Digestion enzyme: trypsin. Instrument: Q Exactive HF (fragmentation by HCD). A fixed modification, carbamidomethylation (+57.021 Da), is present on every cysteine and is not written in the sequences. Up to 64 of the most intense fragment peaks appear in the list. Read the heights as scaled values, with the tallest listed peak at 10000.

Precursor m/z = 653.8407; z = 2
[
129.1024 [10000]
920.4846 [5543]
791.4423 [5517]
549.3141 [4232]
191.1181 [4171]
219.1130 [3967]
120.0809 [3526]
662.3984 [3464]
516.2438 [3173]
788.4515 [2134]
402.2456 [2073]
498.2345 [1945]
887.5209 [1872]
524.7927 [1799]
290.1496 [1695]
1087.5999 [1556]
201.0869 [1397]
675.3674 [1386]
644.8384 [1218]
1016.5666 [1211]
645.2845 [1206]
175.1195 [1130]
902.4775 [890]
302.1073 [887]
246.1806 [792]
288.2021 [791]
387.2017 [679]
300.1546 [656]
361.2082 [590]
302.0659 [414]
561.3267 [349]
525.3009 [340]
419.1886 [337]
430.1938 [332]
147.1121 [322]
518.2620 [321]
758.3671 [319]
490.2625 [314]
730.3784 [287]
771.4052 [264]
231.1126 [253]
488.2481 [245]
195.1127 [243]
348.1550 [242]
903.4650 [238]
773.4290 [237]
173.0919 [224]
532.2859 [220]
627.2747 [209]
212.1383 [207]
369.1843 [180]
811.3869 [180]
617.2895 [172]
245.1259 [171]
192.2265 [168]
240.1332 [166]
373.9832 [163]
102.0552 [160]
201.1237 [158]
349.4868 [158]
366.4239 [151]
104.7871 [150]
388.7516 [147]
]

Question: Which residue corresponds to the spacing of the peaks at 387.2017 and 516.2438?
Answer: The gap is 129.0421, which matches glutamate (E), residue mass 129.0426.

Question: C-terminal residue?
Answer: Arginine, i.e. R.

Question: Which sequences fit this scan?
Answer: [Gln->pyro-Glu]-QFKEELFNLR [firm]

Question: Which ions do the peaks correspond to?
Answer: imm(E) = 102.0552; imm(F) = 120.0809; y1+ = 175.1195; a2+ = 231.1126; y2+ = 288.2021; b3+ = 387.2017; y3+ = 402.2456; a4+ = 488.2481; b4-H2O+ = 498.2345; b4+ = 516.2438; y8++ = 524.7927; y4-NH3+ = 532.2859; y4+ = 549.3141; a5+ = 617.2895; b5-H2O+ = 627.2747; p-H2O++ = 644.8384; b5+ = 645.2845; y5+ = 662.3984; a6+ = 730.3784; b6+ = 758.3671; y6-H2O+ = 773.4290; y6+ = 791.4423; y7-H2O+ = 902.4775; y7-NH3+ = 903.4650; y7+ = 920.4846
Apparently also in the isolation window: AFAEVLNSLDVK (2+), giving y1+ = 147.1121; b2+ = 219.1130; y2+ = 246.1806; b3+ = 290.1496; y3+ = 361.2082; b5+ = 518.2620; y5+ = 561.3267; y6+ = 675.3674; y7+ = 788.4515; y8+ = 887.5209; y9+ = 1016.5666; y10+ = 1087.5999